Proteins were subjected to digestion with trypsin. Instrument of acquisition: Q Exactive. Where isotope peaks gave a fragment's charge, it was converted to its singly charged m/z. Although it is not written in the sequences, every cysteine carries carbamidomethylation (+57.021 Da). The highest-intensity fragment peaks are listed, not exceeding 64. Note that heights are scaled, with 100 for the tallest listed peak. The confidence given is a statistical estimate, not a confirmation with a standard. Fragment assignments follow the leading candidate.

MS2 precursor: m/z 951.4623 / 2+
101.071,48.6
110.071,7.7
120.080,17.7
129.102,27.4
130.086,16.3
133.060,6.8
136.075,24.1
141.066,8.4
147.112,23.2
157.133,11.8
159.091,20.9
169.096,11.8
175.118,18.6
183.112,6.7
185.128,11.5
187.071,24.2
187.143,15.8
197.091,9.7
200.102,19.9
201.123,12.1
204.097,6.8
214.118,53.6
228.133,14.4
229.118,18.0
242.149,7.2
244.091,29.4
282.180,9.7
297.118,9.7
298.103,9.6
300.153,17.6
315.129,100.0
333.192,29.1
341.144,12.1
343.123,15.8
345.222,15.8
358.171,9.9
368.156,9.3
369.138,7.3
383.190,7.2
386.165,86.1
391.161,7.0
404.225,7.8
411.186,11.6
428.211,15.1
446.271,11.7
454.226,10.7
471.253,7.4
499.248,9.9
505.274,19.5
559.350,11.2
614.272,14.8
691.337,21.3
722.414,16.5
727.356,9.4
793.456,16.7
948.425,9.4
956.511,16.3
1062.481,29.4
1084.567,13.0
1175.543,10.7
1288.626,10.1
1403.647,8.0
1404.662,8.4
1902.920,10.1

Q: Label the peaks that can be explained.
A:
  147.112 y(1) +K
  333.192 y(2) +W
  404.225 y(3) +A
  505.274 y(4) +T
  691.337 y(6) +GE
  948.425 y(8) +EQ
  1062.481 y(9) +N
  1175.543 y(10) +L
  1288.626 y(11) +L
  1403.647 y(12) +D
  187.071 b(2) +AD
  315.129 b(3) +Q
  386.165 b(4) +A
  499.248 b(5) +I
  614.272 b(6) +D
  727.356 b(7) +L
  129.102 y(1)-H2O
  130.086 y(1)-NH3
  297.118 b(3)-H2O
  298.103 b(3)-NH3
  368.156 b(4)-H2O
  369.138 b(4)-NH3
  358.171 a(4)
  471.253 a(5)
  157.133 internal AI-CO
  185.128 internal AI
  200.102 internal QA
  201.123 internal ID-CO
  228.133 internal LN
  229.118 internal ID
  244.091 internal DQ
  300.153 internal AID
  428.211 internal DQAI
  101.071 imm(Q)
  159.091 imm(W)
  1404.662 y(12) isotope

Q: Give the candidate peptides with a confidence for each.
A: ADQAIDLLNEQGETAWK (0.99)